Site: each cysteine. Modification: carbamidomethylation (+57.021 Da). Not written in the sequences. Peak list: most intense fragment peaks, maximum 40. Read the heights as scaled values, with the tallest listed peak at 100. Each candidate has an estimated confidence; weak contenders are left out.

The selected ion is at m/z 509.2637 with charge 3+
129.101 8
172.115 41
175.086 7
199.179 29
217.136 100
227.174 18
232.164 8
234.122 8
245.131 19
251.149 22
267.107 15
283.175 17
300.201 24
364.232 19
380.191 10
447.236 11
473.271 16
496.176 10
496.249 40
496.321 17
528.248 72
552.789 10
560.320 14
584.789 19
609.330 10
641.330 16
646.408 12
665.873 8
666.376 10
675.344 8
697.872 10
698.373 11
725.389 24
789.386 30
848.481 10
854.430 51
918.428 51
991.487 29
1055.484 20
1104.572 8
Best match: MLILHENDLM(ox)PR(me2) (prob. 90%)
Modified residues: oxidation on M10 and dimethylation on R12
Monoisotopic mass: 1524.7793 Da
Precursor mass error: -6.5 ppm
Intensity explained: 87%
Bond coverage: 10 of 11
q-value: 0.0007
Protein: Two component transcriptional regulator, winged helix family (Fjoh_3460, A5FEA3)
Observed mass: 1524.769 Da
Residues whose order the peaks leave open: P11-R12
Peak labels: internal LI-CO 199.179 | a2 217.136 | internal LI 227.174 | b2 245.131 | internal LH 251.149 | internal HE 267.107 | y2-NH3 283.175 | y2 300.201 | internal ILH 364.232 | internal LHE 380.191 | y3 447.236 | internal HEND 496.176 | y8-CH4SO^2+ 496.249 | y4-CH4SO 496.321 | y8^2+ 528.248 | y9-CH4SO^2+ 552.789 | y4 560.320 | y9^2+ 584.789 | y10-CH4SO^2+ 609.330 | y10^2+ 641.330 | y11-CH4SO^2+ 665.873 | y11-CH4SO^2+ 13C 666.376 | y5 675.344 | y11^2+ 697.872 | y11^2+ 13C 698.373 | y6-CH4SO 725.389 | y6 789.386 | y7-CH4SO 854.430 | y7 918.428 | y8-CH4SO 991.487 | y8 1055.484 | y9-CH4SO 1104.572

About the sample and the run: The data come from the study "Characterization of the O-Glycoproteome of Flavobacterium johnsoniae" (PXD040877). Sample organism: Flavobacterium johnsoniae UW101. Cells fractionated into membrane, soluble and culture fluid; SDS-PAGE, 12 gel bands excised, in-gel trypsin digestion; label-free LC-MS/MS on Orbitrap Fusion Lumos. Recorded for this sample: strain: UW101; material: soluble fraction; extract: SDS-PAGE gel bands, trypsin digest. The proteins were cleaved with trypsin. Which instrument? Orbitrap Fusion Lumos.